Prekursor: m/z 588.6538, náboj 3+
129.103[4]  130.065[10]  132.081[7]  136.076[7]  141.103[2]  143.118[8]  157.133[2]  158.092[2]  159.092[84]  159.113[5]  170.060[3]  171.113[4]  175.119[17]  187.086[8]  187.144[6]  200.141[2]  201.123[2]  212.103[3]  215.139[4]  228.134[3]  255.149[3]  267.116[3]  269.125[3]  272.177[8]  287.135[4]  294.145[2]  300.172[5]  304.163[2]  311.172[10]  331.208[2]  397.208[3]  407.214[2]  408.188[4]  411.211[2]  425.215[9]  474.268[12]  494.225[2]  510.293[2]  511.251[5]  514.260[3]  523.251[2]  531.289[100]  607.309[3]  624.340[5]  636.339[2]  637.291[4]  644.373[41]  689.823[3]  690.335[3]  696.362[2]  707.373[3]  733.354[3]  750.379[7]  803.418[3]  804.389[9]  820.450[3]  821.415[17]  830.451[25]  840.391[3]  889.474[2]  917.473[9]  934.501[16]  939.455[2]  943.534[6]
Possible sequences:
1. NPVNPDLALWLGGIER (confidence 0.99)
Elemental formula: C80H126N22O23
Monoisotopic mass: 1762.9366 Da
Mass error: +1.7 ppm
Bonds covered: 12 of 15
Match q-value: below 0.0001
Precursor neutral mass: 1762.940 Da
Residues the ladder does not order: N1-P2, P5-D6, G13-I14
Annotation: 175.119 = y1 | 304.163 = y2 | 474.268 = y4 | 531.289 = y5 | 644.373 = y6 | 830.451 = y7 | 943.534 = y8 | 212.103 = b2 | 311.172 = b3 | 425.215 = b4 | 637.291 = b6 | 750.379 = b7 | 821.415 = b8 | 934.501 = b9 | 158.092 = y1-17 | 287.135 = y2-17 | 514.260 = y5-17 | 407.214 = y7-17(2+) | 294.145 = b3-17 | 408.188 = b4-17 | 733.354 = b7-17 | 804.389 = b8-17 | 917.473 = b9-17 | 143.118 = int. LG-28 | 171.113 = int. LG | 228.134 = int. LGG | 272.177 = int. LW-28 | 300.172 = int. LW | 397.208 = int. PDLA | 510.293 = int. PDLAL | 523.251 = int. PVNPD | 636.339 = int. PVNPDL | 159.092 = Imm-W

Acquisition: Taxon: Maribacter sp. MAR_2009_72. Sample details: strain: MAR_2009_72 (DSM 29384); material: cells; medium: HaHa_100V with 0.3 g/L casamino acids; treatment: galactose; dose: 2 g/L; time: harvest at OD600 0.25. The protease here was trypsin. Acquisition details: instrument Q Exactive HF, fragmentation HCD.